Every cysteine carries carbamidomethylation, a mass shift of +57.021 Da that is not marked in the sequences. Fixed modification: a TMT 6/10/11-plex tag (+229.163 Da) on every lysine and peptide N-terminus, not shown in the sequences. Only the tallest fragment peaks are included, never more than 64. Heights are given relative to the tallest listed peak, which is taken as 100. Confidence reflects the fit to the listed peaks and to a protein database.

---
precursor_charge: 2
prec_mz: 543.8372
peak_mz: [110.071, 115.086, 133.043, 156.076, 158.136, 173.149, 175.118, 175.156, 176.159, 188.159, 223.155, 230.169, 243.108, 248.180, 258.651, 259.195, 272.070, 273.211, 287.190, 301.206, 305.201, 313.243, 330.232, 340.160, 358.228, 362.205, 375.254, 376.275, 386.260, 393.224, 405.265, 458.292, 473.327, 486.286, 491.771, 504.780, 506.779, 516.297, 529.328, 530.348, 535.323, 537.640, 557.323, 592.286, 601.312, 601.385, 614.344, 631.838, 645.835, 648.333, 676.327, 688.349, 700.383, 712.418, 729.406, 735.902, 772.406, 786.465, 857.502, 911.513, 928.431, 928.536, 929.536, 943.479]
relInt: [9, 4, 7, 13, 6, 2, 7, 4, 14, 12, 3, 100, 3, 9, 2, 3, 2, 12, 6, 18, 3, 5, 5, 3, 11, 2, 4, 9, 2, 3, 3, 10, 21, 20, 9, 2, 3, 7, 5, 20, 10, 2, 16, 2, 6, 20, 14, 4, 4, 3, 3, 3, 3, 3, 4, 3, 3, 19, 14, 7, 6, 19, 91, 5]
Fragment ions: intact tag (230.169), a1 (273.211), b1 (301.206), a2 (330.232), b2 (358.228), y1 (376.275), a3 (458.292), y2 (473.327), b3 (486.286), a4 (529.328), y3 (530.348), precursor-NH3^2+ (535.323), b4 (557.323), y4 (601.385), b5 (614.344), y5-NH3 (712.418), y6 (786.465)
Possible identities: {"AGQAGPK": "confident"}
PTMs: only the fixed ones
Calculated monoisotopic mass: 1085.6599 Da
Intensity explained: 48%
Cleavages seen: 6 of 6
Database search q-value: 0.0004
From protein: Collagen IV NC1 domain-containing protein (V9GW22)
Protein's organism: Nematostella vectensis
Residues the ladder does not order: none

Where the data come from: Organism: Nematostella vectensis. Sample details: material: decellularized mesoglea (extracellular matrix). Cleaved with trypsin. These spectra were measured on Q Exactive.